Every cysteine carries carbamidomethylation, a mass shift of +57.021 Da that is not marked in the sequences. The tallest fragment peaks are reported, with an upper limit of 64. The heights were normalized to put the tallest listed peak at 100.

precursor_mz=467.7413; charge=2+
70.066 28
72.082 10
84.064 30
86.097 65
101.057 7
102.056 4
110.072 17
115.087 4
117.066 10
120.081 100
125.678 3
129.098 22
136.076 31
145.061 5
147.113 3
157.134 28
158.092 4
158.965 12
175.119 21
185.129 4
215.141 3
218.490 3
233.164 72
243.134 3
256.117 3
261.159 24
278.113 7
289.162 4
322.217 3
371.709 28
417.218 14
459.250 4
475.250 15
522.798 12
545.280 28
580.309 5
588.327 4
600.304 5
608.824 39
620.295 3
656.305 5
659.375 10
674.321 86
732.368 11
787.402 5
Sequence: FLEQQNR (confidence 99%)
Elemental formula: C40H63N13O13; Calculated mass: 933.4668 Da; Precursor error: +1.3 ppm; Share of listed intensity explained: 55%; Cleavages seen: 6 of 6; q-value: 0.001; Precursor neutral mass: 933.468 Da
Fragment ions:
y(1)	175.119
y(2)	289.162
y(3)	417.218
y(4)	545.280
y(5)	674.321
y(6)	787.402
b(2)	261.159
y(1)-NH3	158.092
y(5)-H2O	656.305
a(2)	233.164
int(LE-CO)	215.141
int(LE)	243.134
Imm-L/I	86.097
Imm-E	102.056
Imm-F	120.081

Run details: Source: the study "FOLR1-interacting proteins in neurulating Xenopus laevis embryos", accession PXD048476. Sampled organism(s): Xenopus laevis. The digestion used trypsin. The measurements were made on Q Exactive.